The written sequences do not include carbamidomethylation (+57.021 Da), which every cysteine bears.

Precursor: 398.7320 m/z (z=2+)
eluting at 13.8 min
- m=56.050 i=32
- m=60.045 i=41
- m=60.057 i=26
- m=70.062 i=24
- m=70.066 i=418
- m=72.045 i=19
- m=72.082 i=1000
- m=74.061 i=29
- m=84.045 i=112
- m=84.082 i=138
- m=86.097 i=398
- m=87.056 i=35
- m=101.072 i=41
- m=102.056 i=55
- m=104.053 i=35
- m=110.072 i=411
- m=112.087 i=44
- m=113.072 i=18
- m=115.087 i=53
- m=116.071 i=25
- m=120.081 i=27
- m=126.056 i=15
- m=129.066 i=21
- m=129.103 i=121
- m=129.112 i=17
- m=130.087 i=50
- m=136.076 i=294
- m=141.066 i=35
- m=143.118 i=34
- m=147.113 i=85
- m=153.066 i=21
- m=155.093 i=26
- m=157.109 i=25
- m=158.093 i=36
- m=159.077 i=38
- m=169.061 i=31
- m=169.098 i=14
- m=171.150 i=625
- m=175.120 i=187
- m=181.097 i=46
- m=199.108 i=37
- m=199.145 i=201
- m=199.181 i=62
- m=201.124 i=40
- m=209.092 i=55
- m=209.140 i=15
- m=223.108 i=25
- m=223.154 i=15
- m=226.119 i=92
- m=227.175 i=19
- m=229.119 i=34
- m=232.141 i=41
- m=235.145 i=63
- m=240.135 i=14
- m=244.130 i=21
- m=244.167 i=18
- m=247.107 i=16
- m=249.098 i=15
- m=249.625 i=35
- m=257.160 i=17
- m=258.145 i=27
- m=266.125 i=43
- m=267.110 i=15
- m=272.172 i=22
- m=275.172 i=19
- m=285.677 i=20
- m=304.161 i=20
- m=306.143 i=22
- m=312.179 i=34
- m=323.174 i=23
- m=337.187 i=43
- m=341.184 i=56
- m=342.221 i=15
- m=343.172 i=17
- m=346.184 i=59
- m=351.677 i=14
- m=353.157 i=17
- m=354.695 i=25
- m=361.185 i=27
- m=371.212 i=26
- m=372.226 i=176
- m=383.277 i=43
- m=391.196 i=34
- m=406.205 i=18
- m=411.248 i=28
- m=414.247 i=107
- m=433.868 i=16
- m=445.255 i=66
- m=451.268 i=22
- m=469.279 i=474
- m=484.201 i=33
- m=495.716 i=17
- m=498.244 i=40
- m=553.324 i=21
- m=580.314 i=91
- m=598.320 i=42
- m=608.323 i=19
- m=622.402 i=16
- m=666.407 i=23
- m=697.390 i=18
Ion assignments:
70.066,immonium P
72.082,immonium V
84.045,immonium E-H2O
84.082,immonium K-NH3
101.072,immonium Q
102.056,immonium E
129.103,y(1)-H2O
130.087,y(1)-NH3
147.113,y(1)
171.150,a(2)
199.145,b(2)
201.124,internal VE-CO
226.119,internal PQ
229.119,internal VE
235.145,y(4)^2+
257.160,y(2)-H2O
258.145,y(2)-NH3
275.172,y(2)
323.174,internal PPQ
372.226,y(3)
451.268,y(4)-H2O
469.279,y(4)
580.314,y(5)-H2O
598.320,y(5)
697.390,y(6)
Candidates, best first:
1. VVEPPQK	firm, 99%
Mods: none | Elemental formula: C36H61N9O11 | Bonds covered: 6 of 6 | Organism: Gibberella zeae | Precursor neutral mass: 795.449 Da | Order not shown by the fragments: none

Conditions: The origin of the sample is Fusarium graminearum. Sample details: extract: stress granule-enriched fraction. Enzyme used for proteolysis: trypsin. MS used: Q Exactive.